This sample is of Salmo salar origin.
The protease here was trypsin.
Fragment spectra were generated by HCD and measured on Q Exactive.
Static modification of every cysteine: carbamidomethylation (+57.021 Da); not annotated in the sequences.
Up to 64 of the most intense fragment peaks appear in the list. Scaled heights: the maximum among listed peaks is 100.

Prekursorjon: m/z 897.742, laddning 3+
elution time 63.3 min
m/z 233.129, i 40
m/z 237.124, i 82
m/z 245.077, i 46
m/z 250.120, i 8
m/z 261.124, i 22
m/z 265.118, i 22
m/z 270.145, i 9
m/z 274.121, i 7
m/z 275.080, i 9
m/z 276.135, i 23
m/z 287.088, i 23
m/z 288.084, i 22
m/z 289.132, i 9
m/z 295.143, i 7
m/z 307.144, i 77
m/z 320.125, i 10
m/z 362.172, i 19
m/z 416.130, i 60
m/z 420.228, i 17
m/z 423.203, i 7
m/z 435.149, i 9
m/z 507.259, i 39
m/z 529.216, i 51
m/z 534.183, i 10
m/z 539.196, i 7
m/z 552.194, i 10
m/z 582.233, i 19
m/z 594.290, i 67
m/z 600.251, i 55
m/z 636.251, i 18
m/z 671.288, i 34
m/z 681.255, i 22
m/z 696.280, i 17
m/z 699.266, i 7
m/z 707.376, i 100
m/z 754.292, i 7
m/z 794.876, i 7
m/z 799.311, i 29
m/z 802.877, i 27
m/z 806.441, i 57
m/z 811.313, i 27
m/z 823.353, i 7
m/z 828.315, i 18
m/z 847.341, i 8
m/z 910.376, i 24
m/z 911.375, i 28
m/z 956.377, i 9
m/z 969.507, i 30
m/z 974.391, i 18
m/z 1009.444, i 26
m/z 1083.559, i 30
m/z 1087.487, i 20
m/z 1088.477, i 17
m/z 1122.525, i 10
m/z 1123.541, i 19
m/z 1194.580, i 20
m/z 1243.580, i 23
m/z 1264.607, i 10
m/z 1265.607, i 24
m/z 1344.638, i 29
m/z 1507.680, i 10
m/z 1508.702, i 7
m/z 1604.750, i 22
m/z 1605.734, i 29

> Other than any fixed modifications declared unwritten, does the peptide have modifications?
No, nothing to report.

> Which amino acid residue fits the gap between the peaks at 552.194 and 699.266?
Observed difference: 147.072. Matching residue: phenylalanine (F). Residue mass: 147.068.

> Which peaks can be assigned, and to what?
307.144 y2, 420.228 y3, 507.259 y4, 594.290 y5, 707.376 y6, 806.441 y7, 969.507 y8, 1083.559 y9, 1243.580 y10, 1344.638 y11, 1507.680 y12, 1604.750 y13, 802.877 y13++, 265.118 b2, 552.194 b5, 699.266 b6, 974.391 b8, 1087.487 b9, 289.132 y5-NH3++, 534.183 b5-H2O, 681.255 b6-H2O, 828.315 b7-H2O, 956.377 b8-H2O, 237.124 a2, 233.129 int. PY-CO, 261.124 int. PY, 274.121 int. LC, 275.080 int. CN, 276.135 int. FQ, 288.084 int. DGD, 295.143 int. FF, 320.125 int. GDF, 362.172 int. PYT, 423.203 int. FFQ, 435.149 int. DGDF, 539.196 int. YTCN, 799.311 int. PYTCNY

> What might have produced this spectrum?
TYDGDFFQLPYTCNYVLSSLCK
Assignment confidence: secure, 99%

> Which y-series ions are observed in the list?
y2, y3, y4, y5, y6, y7, y8, y9, y10, y11, y12 and y13.

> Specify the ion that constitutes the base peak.
m/z 707.376, ion y6, the last 6 residues (LSSLCK), charge 1+.

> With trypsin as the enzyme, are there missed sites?
No.

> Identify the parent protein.
LOW QUALITY PROTEIN: mucin-2 (LOC106592222, A0ABM3CDV4), residues 66 to 87 (not unique: other genes encoding it, 3).